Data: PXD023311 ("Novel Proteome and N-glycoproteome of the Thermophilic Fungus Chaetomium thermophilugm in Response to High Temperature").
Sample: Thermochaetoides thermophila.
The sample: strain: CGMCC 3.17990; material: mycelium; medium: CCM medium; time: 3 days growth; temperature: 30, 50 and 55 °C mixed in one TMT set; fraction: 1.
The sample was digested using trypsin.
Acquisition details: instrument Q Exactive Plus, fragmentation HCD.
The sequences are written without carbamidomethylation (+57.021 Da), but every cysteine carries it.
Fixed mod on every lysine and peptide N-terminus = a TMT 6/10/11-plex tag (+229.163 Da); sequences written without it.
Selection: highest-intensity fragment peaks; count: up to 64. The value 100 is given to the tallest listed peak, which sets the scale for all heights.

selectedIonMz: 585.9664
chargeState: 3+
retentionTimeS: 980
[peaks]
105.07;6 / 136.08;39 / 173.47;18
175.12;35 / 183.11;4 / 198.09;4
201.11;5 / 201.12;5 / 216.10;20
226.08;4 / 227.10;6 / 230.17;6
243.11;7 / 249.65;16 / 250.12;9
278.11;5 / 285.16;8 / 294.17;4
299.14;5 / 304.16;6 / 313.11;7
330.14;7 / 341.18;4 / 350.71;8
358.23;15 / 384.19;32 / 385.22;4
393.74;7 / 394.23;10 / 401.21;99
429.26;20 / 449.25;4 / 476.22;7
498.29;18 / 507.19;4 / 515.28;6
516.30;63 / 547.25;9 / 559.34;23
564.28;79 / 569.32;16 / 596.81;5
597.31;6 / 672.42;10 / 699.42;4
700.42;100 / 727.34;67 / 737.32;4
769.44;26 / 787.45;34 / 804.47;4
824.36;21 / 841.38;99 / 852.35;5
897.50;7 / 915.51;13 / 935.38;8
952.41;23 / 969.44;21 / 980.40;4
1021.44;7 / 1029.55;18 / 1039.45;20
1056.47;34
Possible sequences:
- QASALSQNYYPER - 99%
Chemical formula: C74[13C]4H119N20[15N]O25; Calculated monoisotopic mass: 1754.8791 Da; Explained intensity: 85%; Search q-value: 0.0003; Protein: CRAL-TRIO domain-containing protein (CTHT_0016350, G0S286); Residues: 202-214; Species: Chaetomium thermophilum; Order not fixed by the main ion series: A4-L5
Matched peaks: 136.08 [immonium Y] | 175.12 [y1] | 183.11 [internal-LS-H2O] | 198.09 [internal-SQ-H2O] | 201.11 [y3²⁺] | 201.12 [internal-LS] | 216.10 [internal-SQ] | 227.10 [internal-PE] | 230.17 [cleaved tag] | 243.11 [internal-QN] | 250.12 [internal-NY-CO] | 278.11 [internal-NY] | 304.16 [y2] | 330.14 [internal-SQN] | 358.23 [b1] | 384.19 [y3-NH3] | 401.21 [y3] | 429.26 [b2] | 476.22 [y7-H2O²⁺] | 498.29 [b3-H2O] | 516.30 [b3] | 547.25 [y4-NH3] | 564.28 [y4] | 569.32 [b4-H2O] | 672.42 [a5] | 700.42 [b5] | 727.34 [y5] | 769.44 [b6-H2O] | 787.45 [b6] | 824.36 [y6-NH3] | 841.38 [y6] | 897.50 [b7-H2O] | 915.51 [b7] | 952.41 [y7-NH3] | 969.44 [y7] | 1029.55 [b8] | 1039.45 [y8-NH3] | 1056.47 [y8]